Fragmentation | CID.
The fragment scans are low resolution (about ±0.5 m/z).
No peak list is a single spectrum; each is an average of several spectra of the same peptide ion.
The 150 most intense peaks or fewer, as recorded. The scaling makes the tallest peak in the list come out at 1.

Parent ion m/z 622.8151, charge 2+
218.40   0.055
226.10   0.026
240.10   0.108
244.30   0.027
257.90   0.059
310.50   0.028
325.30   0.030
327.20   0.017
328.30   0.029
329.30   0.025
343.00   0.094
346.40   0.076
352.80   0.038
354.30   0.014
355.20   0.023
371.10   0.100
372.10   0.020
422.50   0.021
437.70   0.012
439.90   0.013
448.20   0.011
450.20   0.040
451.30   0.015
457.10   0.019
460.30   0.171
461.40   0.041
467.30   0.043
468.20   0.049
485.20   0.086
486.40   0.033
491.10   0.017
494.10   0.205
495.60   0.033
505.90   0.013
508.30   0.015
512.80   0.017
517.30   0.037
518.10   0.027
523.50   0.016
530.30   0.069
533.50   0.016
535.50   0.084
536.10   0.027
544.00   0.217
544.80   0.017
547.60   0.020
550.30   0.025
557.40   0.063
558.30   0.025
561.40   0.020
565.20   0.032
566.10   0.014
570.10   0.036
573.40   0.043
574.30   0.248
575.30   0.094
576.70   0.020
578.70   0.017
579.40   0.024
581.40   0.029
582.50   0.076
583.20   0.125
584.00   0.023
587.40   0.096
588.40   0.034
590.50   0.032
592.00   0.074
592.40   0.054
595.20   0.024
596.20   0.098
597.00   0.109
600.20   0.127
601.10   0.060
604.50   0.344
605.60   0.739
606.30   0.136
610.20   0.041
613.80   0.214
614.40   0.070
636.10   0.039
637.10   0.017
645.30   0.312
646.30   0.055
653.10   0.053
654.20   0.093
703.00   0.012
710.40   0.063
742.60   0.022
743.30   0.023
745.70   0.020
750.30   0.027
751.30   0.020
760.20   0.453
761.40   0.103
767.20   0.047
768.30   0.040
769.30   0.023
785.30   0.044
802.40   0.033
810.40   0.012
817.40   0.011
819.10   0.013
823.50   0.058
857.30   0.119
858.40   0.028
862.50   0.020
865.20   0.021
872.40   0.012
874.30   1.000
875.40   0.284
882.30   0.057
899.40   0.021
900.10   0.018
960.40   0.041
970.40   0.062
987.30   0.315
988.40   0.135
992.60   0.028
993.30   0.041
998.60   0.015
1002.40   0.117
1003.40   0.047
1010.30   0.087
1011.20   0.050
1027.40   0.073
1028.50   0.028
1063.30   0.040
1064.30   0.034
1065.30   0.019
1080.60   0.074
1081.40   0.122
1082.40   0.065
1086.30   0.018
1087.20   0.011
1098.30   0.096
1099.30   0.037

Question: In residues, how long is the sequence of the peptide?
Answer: It contains 12 residues.

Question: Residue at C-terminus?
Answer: The residue is lysine (K).

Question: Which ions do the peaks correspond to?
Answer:
y4 460.30
y5 +N 574.30
y6 +A 645.30
y7 +D 760.20
y8 +N 874.30
y9 +L 987.30
y9++ 494.10
y10++ +V 544.00
b4 371.10
b5 +N 485.20
b6 +D 600.20
b8 +AN 785.30
b9 +N 899.40
b10 +Q 1027.40
b11 +A 1098.30
y8-NH3 857.30
y9-NH3 970.40
b3-H2O 240.10
b5-H2O 467.30
b5-NH3 468.20
b6-NH3 583.20
b7-NH3 654.20
b8-H2O 767.20
b9-NH3 882.30
b10-NH3 1010.30
b11-NH3 1081.40
a4 343.00
prec-H2O++ 613.80
b4 13C 372.10
y4 13C 461.40
b5 13C 486.40
y5 13C 575.30
b6 13C 601.10
y6 13C 646.30
y8-NH3 13C 858.40
y8 13C 875.40
y9 13C 988.40
b10-NH3 13C 1011.20
b10 13C 1028.50
b11-NH3 13C 1082.40
b11 13C 1099.30

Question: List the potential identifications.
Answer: GTVLNDANNQAK - almost certain, 99%

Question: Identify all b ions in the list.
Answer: b4, b5, b6, b8, b9, b10 and b11.